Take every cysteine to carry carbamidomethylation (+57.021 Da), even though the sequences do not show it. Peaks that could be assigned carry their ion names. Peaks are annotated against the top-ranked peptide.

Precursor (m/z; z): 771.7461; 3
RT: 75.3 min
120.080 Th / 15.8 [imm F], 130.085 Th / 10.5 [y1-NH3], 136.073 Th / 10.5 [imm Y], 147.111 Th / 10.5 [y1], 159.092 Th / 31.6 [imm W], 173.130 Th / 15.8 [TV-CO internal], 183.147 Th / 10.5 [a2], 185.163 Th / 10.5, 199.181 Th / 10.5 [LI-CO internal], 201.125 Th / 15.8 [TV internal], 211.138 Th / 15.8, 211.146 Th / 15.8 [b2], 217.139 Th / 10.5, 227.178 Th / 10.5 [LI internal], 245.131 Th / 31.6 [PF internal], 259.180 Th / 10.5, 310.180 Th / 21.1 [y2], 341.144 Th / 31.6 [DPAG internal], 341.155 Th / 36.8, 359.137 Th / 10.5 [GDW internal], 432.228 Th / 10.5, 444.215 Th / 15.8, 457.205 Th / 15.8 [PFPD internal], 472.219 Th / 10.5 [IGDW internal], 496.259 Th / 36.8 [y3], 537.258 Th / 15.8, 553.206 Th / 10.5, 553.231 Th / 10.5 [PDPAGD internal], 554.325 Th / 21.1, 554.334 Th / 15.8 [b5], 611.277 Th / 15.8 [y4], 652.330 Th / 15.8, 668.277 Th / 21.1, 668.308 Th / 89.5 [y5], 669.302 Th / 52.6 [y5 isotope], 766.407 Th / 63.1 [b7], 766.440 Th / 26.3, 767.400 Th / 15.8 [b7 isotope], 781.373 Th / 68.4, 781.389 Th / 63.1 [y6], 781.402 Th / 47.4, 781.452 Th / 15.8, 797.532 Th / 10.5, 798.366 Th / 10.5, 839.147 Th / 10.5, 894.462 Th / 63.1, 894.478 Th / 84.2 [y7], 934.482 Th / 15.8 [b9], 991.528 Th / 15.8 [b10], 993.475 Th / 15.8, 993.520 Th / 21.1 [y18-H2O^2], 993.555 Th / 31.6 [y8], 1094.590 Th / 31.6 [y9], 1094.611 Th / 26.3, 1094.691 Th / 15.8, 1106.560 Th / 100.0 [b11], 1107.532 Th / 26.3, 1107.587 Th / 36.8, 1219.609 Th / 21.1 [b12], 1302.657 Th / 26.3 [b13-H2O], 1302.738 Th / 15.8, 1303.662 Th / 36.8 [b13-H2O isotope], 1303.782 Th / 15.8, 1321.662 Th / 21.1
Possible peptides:
1. IPVPFPDPAGDITVLIGDWYK - 99%
Modifications: none | Formula: C112H165N23O30 | Monoisotopic mass: 2312.2093 Da | Precursor error: +3.1 ppm | Explained intensity: 62% | Cleavages seen: 15 of 20 | Measured neutral mass: 2312.216 Da

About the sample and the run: This sample is of Vitis vinifera origin. The study optimises a vacuum-infiltration-centrifugation method to extract apoplastic fluid from grapevine leaves for simultaneous proteome and metabolome profiling. Two cultivars, Trincadeira and Regent, were sampled from clonal plants. Proteins were fractionated by 1D gel and digested in-gel. Sample conditions: material: leaf apoplastic fluid; extract: apoplastic proteins, methanol/ammonium acetate precipitated, in-gel trypsin digest. The protease here was trypsin. Instrument used: TripleTOF 6600.